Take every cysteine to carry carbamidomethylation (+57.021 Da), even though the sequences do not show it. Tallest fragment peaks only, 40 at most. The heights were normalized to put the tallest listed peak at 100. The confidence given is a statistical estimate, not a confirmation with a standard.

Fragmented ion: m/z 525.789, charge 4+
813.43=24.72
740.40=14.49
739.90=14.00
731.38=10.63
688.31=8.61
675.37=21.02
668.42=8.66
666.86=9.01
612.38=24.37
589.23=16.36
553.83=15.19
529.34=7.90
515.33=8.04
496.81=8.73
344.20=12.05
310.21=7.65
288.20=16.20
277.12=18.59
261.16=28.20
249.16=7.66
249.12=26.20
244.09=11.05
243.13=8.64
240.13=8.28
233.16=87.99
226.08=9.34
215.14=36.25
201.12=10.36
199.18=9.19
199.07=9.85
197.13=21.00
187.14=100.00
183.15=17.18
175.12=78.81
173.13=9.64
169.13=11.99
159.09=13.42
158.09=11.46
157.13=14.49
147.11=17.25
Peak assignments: 175.12 is y1, 529.34 is y4, 496.81 is y8²⁺, 553.83 is y9²⁺, 675.37 is y11²⁺, 739.90 is y12²⁺, 813.43 is y13²⁺, 261.16 is b2, 158.09 is y1-NH3, 668.42 is y5-NH3, 666.86 is y11-NH3²⁺, 731.38 is y12-NH3²⁺, 344.20 is b3-H2O, 233.16 is a2, 187.14 is int LT-CO, 197.13 is int LT-H2O, 215.14 is int LT, 226.08 is int EN-H2O, 244.09 is int EN, 249.12 is int FE-CO, 277.12 is int FE, 740.40 is y12²⁺ iso1
Candidate: FLTLFENENGHIRLLQR
Estimated confidence: high
Modified residues: none; Molecular formula: C95H150N28O26; Intensity explained: 72%; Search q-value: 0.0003; Precursor neutral mass: 2099.127 Da; Stretches of unproven order: F1-L2, T3-L4, N7-E8, G10-R13, L14-Q16

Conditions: Proteolysis: trypsin. Fragmentation was done with HCD.